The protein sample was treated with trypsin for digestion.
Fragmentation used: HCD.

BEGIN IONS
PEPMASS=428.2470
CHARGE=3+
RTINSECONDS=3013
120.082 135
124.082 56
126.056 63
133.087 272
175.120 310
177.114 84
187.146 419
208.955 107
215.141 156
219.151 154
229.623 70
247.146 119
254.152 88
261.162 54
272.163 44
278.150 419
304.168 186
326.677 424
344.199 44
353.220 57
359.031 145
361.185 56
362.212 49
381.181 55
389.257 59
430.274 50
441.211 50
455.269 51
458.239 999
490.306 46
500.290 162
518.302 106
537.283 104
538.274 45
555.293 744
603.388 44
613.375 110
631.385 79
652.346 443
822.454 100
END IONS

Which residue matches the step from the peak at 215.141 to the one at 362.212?
The two peaks differ by 147.071; this matches phenylalanine (F), residue mass 147.068.

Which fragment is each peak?
120.082: F immonium; 175.120: y1; 187.146: a2; 215.141: b2; 219.151: int. FV-CO; 229.623: y4++; 247.146: int. FV; 261.162: int. LF; 278.150: y5++; 304.168: int. FVG; 326.677: y6++; 344.199: b3-H2O; 361.185: y3; 362.212: b3; 381.181: int. PPAD; 441.211: y4-NH3; 458.239: y4; 490.306: a5; 500.290: b5-H2O; 518.302: b5; 537.283: y5-H2O; 555.293: y5; 603.388: a6; 613.375: b6-H2O; 631.385: b6; 652.346: y6; 822.454: y8

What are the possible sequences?
1) TLFVGLPPPADR (99%)